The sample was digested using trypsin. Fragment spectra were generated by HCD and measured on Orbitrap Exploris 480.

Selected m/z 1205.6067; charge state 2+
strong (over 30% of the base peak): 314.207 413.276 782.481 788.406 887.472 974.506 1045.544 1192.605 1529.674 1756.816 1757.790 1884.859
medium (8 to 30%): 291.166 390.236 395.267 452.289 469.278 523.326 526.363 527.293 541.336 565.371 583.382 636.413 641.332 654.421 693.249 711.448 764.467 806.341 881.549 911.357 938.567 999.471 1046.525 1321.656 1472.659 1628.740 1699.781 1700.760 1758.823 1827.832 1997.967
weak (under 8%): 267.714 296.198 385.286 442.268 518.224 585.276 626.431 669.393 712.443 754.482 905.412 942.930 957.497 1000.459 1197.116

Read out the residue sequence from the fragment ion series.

Precursor: m/z 1205.6067; charge: 2+; neutral mass: 2409.199 Da.

y ladder as read from the C-terminus, with water plus a proton (19.018) as the base:
y 291.166: +272.148 = a gap of unknown composition
y 390.236: +99.070 = V
y 527.293: +137.057 = H
y 641.332: +114.039 = N
y 788.406: +147.074 = F
y 887.472: +99.066 = V
y 974.506: +87.034 = S
y 1045.544: +71.038 = A
y 1192.605: +147.061 = F
y 1321.656: +129.051 = E
y 1472.659: +151.003 = C(+47.98)
y 1529.674: +57.015 = G
y 1628.740: +99.066 = V
y 1699.781: +71.041 = A
y 1756.816: +57.035 = G
y 1884.859: +128.043 = a gap that may be Q, or A + G (this step gives no order)
Last y ion to whole peptide (MH+): 525.35 = a gap of unknown composition

b series | from N-terminus | start H+ (1.007):
b 314.207: +313.200 = a gap of unknown composition
b 413.276: +99.069 = V
b 526.363: +113.087 = L/I
b 583.382: +57.019 = G
b 654.421: +71.039 = A
b 711.448: +57.027 = G
b 782.481: +71.033 = A
b 881.549: +99.068 = V
b 938.567: +57.018 = G

What the steps support is <313.200>VLGAGAVGC[+47.9847]EFASVFNHV<272.148>; they leave the rest open. Leu and Ile weigh the same, so both are written L.

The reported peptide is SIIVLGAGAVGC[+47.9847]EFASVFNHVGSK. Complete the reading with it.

- SII: calculated 313.200, observed 313.200
- GSK: calculated 272.148, observed 272.148
Peptide mass: 2409.200 Da (calculated).

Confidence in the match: 0.90
Fragment ions:
m/z 291.166: y3
m/z 296.198: b3-H2O
m/z 314.207: b3
m/z 390.236: y4
m/z 395.267: b4-H2O
m/z 413.276: b4
m/z 526.363: b5
m/z 527.293: y5
m/z 565.371: b6-H2O
m/z 583.382: b6
m/z 636.413: b7-H2O
m/z 641.332: y6
m/z 654.421: b7
m/z 711.448: b8
m/z 754.482: a9
m/z 764.467: b9-H2O
m/z 782.481: b9
m/z 788.406: y7
m/z 881.549: b10
m/z 887.472: y8
m/z 905.412: y18-H2O^2
m/z 938.567: b11
m/z 942.930: y19^2
m/z 974.506: y9
m/z 999.471: y20^2
m/z 1045.544: y10
m/z 1192.605: y11
m/z 1321.656: y12
m/z 1472.659: y13
m/z 1529.674: y14
m/z 1628.740: y15
m/z 1699.781: y16
m/z 1756.816: y17
m/z 1827.832: y18
m/z 1884.859: y19
m/z 1997.967: y20